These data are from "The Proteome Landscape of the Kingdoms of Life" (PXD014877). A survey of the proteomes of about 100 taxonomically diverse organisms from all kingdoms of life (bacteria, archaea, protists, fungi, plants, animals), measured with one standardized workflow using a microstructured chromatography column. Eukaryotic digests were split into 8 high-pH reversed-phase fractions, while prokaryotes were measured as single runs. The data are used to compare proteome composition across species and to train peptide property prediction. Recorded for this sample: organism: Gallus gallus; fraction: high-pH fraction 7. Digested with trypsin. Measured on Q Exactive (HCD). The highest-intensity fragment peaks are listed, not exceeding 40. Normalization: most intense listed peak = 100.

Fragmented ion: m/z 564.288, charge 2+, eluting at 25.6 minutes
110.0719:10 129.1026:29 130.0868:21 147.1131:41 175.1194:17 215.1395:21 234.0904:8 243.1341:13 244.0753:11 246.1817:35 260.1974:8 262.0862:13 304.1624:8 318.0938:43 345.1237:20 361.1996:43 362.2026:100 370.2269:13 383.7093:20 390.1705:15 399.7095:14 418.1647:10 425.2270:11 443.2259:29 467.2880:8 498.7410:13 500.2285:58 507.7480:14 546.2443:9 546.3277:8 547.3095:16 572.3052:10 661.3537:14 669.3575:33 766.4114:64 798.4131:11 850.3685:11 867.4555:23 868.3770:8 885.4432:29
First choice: IESHDNATLK (almost certain)
Mods: none; Formula: C47H78N14O18; Theoretical neutral mass: 1126.5619 Da; Intensity explained: 33%; Cleavages seen: 7 of 9; Source protein: BTB domain and CNC homolog 1 (BACH1, A0A8V0YE10); Species: Gallus gallus; Order not fixed by the main ion series: N6-T8
Peak identities:
  147.1131 y1
  260.1974 y2
  546.3277 y5
  661.3537 y6
  798.4131 y7
  399.7095 y7^2
  885.4432 y8
  443.2259 y8^2
  507.7480 y9^2
  243.1341 b2
  868.3770 b8
  129.1026 y1-18
  130.0868 y1-17
  498.7410 y9-18^2
  850.3685 b8-18
  215.1395 a2
  110.0719 immonium H
Further peaks fit a co-eluting peptide: C(+57.02)TTPPPSSGPK, charge 2, m/z 564.77; its peaks: b2 262.0862, y6 572.3052, y7 669.3575, y8 766.4114, y9 867.4555